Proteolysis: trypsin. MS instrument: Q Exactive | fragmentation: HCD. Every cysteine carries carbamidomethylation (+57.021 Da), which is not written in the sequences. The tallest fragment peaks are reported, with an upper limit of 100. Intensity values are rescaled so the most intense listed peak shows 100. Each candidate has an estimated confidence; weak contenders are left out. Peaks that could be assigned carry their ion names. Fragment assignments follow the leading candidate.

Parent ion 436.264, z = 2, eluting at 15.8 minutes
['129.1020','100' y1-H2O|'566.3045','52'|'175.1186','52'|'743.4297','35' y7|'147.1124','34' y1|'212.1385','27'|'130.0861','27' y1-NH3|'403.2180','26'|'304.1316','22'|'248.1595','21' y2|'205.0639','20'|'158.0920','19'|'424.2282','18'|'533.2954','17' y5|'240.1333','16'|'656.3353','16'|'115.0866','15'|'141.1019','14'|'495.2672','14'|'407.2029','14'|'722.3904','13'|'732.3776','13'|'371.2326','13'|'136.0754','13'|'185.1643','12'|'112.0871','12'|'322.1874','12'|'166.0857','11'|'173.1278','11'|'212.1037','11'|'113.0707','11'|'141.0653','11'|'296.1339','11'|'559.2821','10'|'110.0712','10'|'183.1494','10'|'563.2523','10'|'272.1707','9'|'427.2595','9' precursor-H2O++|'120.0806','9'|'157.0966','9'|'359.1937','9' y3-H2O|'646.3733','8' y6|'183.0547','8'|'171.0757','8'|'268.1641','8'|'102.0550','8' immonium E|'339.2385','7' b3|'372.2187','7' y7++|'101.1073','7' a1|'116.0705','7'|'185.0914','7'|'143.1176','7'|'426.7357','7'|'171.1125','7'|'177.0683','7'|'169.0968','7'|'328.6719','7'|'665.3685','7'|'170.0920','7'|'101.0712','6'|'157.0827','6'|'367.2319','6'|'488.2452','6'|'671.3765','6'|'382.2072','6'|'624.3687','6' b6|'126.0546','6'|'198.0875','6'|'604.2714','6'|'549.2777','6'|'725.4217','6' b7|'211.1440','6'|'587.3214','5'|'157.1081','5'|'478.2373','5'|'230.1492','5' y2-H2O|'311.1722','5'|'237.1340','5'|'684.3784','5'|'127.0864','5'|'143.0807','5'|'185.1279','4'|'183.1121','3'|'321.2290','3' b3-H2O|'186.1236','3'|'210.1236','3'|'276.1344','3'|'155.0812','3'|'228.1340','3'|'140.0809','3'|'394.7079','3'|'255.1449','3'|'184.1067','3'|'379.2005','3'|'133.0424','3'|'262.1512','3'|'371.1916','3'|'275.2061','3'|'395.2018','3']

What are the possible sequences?
KPLGVETK [secure]

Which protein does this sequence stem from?
Sciellin (SCEL, O95171, Homo sapiens), residues 626 to 633.

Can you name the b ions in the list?
b3, b6 and b7.

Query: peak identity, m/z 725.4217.
m/z 725.4217 corresponds to b7, i.e. the first 7 residues (KPLGVET), charge 1+.

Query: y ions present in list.
y1, y2, y5, y6 and y7.